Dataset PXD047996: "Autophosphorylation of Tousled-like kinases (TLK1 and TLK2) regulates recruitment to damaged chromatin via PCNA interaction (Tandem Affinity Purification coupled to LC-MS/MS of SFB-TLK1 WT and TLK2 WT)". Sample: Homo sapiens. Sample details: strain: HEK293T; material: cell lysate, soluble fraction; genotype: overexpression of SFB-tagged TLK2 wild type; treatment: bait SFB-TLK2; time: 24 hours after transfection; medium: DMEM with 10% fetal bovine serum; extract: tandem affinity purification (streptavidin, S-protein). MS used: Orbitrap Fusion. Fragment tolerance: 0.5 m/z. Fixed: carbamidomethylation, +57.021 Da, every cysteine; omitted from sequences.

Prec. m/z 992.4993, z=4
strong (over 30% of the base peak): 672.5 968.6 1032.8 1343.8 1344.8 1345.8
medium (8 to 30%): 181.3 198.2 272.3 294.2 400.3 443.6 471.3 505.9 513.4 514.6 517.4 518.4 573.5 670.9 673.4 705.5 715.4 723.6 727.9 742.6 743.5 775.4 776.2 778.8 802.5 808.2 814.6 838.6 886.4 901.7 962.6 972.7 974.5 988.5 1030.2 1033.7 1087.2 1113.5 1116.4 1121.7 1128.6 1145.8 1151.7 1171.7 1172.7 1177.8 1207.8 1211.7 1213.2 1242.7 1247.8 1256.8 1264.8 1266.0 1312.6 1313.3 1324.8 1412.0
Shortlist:
- RVEQPLYGLDGS(ph)AAKEATEEQSALPTLMSVMLAKPR (85%)
- RVEQPLYGLDGSAAKEAT(ph)EEQSALPTLMSVMLAKPR (10%)
Modified residues: phosphorylation on S12 | Molecular formula: C168H281N46O58PS2 | Error: +1.2 ppm | Cleavages seen: 15 of 35 | From protein: Serine/threonine-protein kinase tousled-like 2 (TLK2, Q86UE8) | Residues: 123-158 | Taxon: Homo sapiens | Neutral mass: 3965.968 Da | Order taken from the database: R1-Q4, P5-L6, G8-K15, A17-E20, Q21-L24, P25-T26, M31-L32, P35-R36
Interpreted peaks (first sequence):
* 272.3 = y2
* 400.3 = y3
* 471.3 = y4
* 513.4 = b4
* 573.5 = y10²⁺
* 672.5 = y12²⁺
* 705.5 = b6-H2O
* 715.4 = y6
* 723.6 = b6
* 742.6 = b20³⁺
* 814.6 = y7
* 886.4 = b7
* 901.7 = y8
* 1032.8 = y9
* 1033.7 = y9 13C
* 1087.2 = y20²⁺
* 1113.5 = b20²⁺
* 1145.8 = y10
* 1151.7 = y21²⁺
* 1171.7 = b10 or b22-H3PO4²⁺
* 1211.7 = b11-NH3 or b22-H2O²⁺
* 1312.6 = b24²⁺ or b25-H3PO4²⁺
* 1343.8 = y12
* 1344.8 = y12 13C
* 1412.0 = b26²⁺